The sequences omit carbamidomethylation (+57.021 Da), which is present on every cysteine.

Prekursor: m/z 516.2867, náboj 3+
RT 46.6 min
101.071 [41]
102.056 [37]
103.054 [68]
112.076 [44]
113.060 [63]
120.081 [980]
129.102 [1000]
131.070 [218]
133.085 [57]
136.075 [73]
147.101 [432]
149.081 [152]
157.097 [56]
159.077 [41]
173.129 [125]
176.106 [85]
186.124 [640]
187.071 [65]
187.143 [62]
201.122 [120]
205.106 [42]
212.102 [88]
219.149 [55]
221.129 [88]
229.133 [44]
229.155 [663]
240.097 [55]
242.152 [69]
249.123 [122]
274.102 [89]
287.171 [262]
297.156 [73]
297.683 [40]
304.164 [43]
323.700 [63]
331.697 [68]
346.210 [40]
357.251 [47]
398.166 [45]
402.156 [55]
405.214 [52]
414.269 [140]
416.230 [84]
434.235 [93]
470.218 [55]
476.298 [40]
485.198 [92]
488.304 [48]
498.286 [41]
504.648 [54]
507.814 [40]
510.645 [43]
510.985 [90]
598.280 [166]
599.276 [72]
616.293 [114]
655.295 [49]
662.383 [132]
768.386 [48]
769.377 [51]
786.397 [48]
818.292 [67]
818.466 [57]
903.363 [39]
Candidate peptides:
1. LSGEQTIGVFTGKPL, probability 0.99
Chemical formula: C70H115N17O22 | Calculated mass: 1545.8403 Da | Cleavages seen: 8 of 14 | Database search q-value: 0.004 | Neutral mass: 1545.838 Da | Peptide ends: one end was not made by the enzyme | Residues the ladder does not order: L1-S2, G3-T6, F10-T11, P14-L15
Fragment annotation: 101.071 -> Imm-Q | 102.056 -> Imm-E | 120.081 -> Imm-F | 173.129 -> a2 | 201.122 -> b2 | 229.155 -> y2 | 274.102 -> internal-SGE | 287.171 -> internal-TGK | 304.164 -> internal-GVF | 331.697 -> y6^2 | 357.251 -> y3 | 405.214 -> internal-GVFT | 414.269 -> y4 | 434.235 -> internal-FTGK | 498.286 -> y5-NH3 | 598.280 -> b6-H2O | 599.276 -> b6-NH3 | 616.293 -> b6 | 662.383 -> y6 | 768.386 -> b8-H2O | 769.377 -> b8-NH3 | 786.397 -> b8 | 818.466 -> y8

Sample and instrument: The sample was digested using trypsin. Mass spectrometer Q Exactive HF, fragmentation HCD.